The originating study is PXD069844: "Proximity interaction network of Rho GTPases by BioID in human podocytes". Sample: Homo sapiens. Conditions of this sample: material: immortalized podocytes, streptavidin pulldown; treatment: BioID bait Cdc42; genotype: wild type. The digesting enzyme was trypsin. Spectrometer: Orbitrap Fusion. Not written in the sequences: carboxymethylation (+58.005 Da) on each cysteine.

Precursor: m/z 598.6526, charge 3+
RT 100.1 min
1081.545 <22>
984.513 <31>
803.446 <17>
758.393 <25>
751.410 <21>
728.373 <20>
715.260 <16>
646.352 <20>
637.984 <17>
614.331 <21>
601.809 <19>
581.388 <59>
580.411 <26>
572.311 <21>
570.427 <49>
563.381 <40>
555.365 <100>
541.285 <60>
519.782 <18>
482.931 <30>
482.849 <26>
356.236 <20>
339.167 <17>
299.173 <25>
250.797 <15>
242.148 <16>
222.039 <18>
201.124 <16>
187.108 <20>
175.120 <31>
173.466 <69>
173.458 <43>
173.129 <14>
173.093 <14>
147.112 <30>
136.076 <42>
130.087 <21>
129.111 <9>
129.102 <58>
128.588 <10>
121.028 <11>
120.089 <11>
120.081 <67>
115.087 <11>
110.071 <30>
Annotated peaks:
ion	m/z
y1 +K	147.112
y5	572.311
y7 +VS	758.393
y9 +PE	984.513
y10 +P	1081.545
y10++	541.285
b4	299.173
y1-H2O	129.102
y1-NH3	130.087
y2-NH3	201.124
imm. F	120.081
Likeliest peptide: LGGAVPFAPPEVSPEQAK (0.90)
Mods: none
Molecular formula: C82H128N20O25
Theoretical neutral mass: 1792.9359 Da
Protein: Uncharacterized protein FLJ45252 (Q6ZSR9)
Position in protein: 81-98
Residues whose order the peaks leave open: L1-A4, V5-A8, P10-E11, V12-S13, P14-A17